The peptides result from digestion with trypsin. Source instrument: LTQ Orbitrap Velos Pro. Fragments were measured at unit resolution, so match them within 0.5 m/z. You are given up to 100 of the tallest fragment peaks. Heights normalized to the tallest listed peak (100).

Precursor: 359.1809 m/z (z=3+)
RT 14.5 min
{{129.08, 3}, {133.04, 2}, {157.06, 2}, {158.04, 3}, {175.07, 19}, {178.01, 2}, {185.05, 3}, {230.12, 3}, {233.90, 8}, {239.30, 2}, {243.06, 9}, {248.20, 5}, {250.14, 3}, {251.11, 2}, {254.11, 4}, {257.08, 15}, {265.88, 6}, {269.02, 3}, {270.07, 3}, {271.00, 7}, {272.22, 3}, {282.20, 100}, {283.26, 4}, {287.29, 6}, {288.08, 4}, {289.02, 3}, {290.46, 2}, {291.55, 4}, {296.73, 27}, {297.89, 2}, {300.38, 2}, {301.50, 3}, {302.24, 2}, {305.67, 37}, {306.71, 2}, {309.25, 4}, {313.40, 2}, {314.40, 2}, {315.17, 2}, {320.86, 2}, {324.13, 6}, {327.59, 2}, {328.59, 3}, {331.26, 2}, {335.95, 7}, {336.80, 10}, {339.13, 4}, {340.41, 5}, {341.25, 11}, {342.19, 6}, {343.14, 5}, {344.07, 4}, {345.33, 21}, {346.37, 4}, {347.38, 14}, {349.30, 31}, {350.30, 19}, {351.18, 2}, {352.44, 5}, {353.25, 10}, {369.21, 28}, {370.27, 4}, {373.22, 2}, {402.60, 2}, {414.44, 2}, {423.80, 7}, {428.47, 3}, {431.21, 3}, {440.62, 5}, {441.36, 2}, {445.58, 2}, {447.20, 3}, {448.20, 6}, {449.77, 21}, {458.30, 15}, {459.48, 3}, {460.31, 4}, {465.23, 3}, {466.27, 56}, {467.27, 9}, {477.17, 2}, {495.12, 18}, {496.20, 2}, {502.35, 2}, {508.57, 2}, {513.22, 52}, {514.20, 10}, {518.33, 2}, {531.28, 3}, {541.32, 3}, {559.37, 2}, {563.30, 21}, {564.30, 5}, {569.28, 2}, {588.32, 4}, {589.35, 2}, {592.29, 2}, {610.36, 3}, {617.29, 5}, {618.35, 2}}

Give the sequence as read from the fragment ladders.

With m/z 359.1809 and charge 3+, the precursor has a neutral mass of 1074.521 Da.

Reading from the C-terminal end, the y series starts at water plus a proton (19.018):
y1 175.07: +156.05 = R
y3 369.21: +194.14 = perhaps G + H, or P + P (order unknown)
y4 466.27: +97.06 = P
y5 563.30: +97.03 = P
Delta (MH+ - last y): 512.23 = an unresolved gap

The b series goes from the N-terminus, and its starting value is a proton (1.007):
b(n) 339.13: +338.12 = an unresolved gap
b(n) 513.22: +174.09 = a mass that would fit S + S

That gives <338.12><174.09>PP<194.14>R; these steps do not settle the rest.

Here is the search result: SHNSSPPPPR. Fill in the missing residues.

Gap 338.12 -> SHN (338.134)
Gap 174.09 -> SS (174.064)
Gap 194.14 -> PP (194.106)
Whole peptide: calculated 1074.521 Da, measured 1074.521.

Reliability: secure, 99%
Fragment matches: 282.20: y5++ | 466.27: y4 | 513.22: b5 | 305.67: b6++ | 369.21: y3 | 296.73: b6-H2O++ | 563.30: y5 | 345.33: b7-H2O++ | 175.07: y1 | 495.12: y9++ or b5-H2O | 257.08: b5++ | 514.20: b5 isotope | 353.25: precursor-H2O+++ | 467.27: y4 isotope | 233.90: y4++ | 564.30: y5 isotope | 339.13: b3 | 370.27: y3 isotope